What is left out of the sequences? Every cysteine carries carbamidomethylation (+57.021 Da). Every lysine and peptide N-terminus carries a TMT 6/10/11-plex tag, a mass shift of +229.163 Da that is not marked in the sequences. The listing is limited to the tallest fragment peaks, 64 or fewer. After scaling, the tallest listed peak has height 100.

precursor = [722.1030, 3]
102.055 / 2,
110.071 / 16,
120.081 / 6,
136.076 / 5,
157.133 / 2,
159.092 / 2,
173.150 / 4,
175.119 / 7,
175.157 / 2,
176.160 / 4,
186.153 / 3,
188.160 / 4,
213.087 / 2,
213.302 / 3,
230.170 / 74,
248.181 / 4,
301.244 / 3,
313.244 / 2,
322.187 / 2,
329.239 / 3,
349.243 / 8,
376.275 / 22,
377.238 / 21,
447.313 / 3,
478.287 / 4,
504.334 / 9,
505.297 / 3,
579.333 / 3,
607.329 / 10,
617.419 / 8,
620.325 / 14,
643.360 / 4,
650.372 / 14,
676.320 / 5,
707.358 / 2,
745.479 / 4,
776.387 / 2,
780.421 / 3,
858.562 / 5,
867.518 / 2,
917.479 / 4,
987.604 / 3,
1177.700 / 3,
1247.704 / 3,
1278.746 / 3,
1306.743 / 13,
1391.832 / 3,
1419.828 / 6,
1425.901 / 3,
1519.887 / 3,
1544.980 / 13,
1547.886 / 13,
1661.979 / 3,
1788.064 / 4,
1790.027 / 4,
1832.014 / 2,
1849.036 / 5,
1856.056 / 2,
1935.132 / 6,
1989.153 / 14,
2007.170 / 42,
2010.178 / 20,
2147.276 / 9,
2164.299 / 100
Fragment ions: {"precursor": 2164.299, "tag ion": 230.170, "y1": 376.275, "b1": 377.238, "b3": 620.325, "b7": 1306.743, "b9": 1547.886, "y9": 1544.980, "y2": 504.334, "a1": 349.243, "y3": 617.419, "imm F": 120.081, "b8": 1419.828, "y5": 858.562, "y4": 745.479, "y11": 1788.064, "b2": 505.297, "a8": 1391.832, "b6": 1177.700, "a7": 1278.746, "y6": 987.604, "a9": 1519.887, "b4": 707.358, "imm E": 102.055}
Peptide matches:
1. FQN(deam)SLKELQLQK (0.99)
Modified residues: deamidation on N3; Formula: C90[13C]12H169N20[15N]3O27; Theoretical neutral mass: 2163.2872 Da; Explained intensity: 59%; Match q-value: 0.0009; Protein match: Desmoplakin (DSP, P15924); Taxon: Homo sapiens

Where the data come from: Sample origin: Homo sapiens. The enzyme used for digestion was trypsin. The instrument was Q Exactive HF-X. These are deconvoluted peaks, so an ion of higher charge, the precursor included, can appear at its 1+ m/z.